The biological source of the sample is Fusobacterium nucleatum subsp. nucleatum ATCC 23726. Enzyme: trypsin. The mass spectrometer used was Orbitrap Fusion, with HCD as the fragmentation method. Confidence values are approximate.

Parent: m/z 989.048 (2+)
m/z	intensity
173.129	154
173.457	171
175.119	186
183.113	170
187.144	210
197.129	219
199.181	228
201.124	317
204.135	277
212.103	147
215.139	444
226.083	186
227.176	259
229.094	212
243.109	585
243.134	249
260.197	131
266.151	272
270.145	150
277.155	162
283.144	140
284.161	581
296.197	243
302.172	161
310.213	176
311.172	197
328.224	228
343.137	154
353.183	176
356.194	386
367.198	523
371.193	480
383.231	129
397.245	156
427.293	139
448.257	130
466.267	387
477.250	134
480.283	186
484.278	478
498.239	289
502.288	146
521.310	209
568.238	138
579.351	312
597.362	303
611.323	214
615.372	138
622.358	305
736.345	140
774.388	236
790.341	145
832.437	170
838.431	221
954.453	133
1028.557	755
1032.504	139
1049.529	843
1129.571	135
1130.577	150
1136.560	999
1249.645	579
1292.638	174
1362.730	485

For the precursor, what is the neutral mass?
1976.081 Da, obtained as 2 × (m/z − 1.00728).

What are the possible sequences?
1. ISTVTILISPNSETNFLK (confident)

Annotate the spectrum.
1136.560 y10, 1049.529 y9, 284.161 b3-H2O, 1249.645 y11, 1362.730 y12, 484.278 b5-H2O, 201.124 b2, 622.358 y5, 597.362 b6-H2O, 328.224 int TIL, 838.431 y7, 521.310 y4, 310.213 int TIL-H2O, 183.113 b2-H2O, 302.172 b3, 173.129 a2, 502.288 b5, 427.293 int VTIL, 1032.504 y9-NH3, 615.372 b6, 260.197 y2, 383.231 b4-H2O
Likely interfering peptide: LENNNVYANAVYLMYGK (2+), giving 204.135 y2, 243.134 b2, 367.198 y3, 498.239 y4, 611.323 y5, 774.388 y6, 1129.571 y10, 1292.638 y11